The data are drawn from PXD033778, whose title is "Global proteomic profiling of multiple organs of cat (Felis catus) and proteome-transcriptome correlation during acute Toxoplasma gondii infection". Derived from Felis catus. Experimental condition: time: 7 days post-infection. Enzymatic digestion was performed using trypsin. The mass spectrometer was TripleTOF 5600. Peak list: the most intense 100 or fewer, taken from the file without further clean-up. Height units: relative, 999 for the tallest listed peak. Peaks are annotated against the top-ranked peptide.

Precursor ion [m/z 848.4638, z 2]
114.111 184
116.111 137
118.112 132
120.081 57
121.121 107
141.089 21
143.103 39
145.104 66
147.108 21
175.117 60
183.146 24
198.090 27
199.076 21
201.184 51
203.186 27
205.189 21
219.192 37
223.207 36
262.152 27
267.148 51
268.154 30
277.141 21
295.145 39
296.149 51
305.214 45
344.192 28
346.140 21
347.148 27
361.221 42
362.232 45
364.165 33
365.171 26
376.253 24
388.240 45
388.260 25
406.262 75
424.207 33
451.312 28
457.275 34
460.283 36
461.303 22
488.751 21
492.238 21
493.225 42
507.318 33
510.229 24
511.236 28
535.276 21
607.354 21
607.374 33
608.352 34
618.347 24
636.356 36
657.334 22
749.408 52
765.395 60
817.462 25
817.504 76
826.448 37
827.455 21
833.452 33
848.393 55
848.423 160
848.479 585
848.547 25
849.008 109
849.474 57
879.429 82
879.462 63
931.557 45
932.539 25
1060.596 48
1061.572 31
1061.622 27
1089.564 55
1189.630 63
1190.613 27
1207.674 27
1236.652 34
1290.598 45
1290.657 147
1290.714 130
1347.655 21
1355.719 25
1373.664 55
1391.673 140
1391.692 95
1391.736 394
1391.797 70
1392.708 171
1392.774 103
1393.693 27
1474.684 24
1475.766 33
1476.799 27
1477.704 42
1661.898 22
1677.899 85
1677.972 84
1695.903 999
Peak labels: 175.117 is y1, 262.152 is y2, 361.221 is y3, 460.283 is y4, 607.354 is y5, 817.504 is y7, 931.557 is y8, 1060.596 is y9, 1189.630 is y10, 1290.657 is y11, 406.262 is b1, 507.318 is b2, 636.356 is b3, 765.395 is b4, 879.429 is b5, 1089.564 is b7, 1236.652 is b8, 344.192 is y3-NH3, 457.275 is y8-H2O^2, 618.347 is b3-H2O, 608.352 is a3, 305.214 is intact tag, 114.111 is tag reporter, 116.111 is tag reporter, 118.112 is tag reporter, 121.121 is tag reporter
Possible sequences:
1. [iTRAQ8plex]-TTEENPIFVVSR [near certain]
Chemical formula: C68[13C]7H122N19[15N]O24; Error: -0.9 ppm; Intensity explained: 24%; Backbone bonds with an ion: 10 of 11; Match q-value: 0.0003; Neutral mass: 1694.913 Da; Order not fixed by the main ion series: P6-I7